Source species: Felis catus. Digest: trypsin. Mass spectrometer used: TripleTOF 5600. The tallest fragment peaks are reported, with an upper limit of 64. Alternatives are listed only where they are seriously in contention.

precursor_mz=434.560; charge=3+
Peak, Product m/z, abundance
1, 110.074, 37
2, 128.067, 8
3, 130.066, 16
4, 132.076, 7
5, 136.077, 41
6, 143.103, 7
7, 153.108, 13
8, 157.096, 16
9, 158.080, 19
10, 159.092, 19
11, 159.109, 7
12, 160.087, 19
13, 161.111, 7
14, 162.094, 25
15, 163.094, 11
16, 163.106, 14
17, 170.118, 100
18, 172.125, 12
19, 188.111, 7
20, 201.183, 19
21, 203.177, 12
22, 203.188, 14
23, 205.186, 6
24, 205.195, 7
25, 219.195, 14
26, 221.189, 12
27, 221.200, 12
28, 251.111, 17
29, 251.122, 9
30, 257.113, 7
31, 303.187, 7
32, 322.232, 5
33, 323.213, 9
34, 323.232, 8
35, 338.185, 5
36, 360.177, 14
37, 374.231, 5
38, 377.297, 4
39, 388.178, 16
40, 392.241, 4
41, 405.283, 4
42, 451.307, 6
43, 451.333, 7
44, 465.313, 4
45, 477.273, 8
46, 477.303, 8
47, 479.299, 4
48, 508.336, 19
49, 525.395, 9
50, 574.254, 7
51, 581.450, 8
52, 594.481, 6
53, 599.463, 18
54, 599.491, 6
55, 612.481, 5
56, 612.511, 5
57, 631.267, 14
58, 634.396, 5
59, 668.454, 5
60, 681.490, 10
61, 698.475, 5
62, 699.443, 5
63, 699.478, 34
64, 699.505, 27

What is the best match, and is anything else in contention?
(+42.01)-AHHWGYGK(+304.21)
Probability: 0.99

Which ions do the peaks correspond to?
110.074: Imm-H, 136.077: Imm-Y, 159.092: Imm-W, 251.111: b2, 360.177: a3, 388.178: b3, 451.307: y1, 508.336: y2, 574.254: b4, 631.267: b5

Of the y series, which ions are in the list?
y1 and y2.

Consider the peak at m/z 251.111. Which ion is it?
mz=251.111; ion=b2; description=the first 2 residues (AH), charge 1+

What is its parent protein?
Carbonic anhydrase (CA2, A0ABI7XXV4), residues 2 to 9.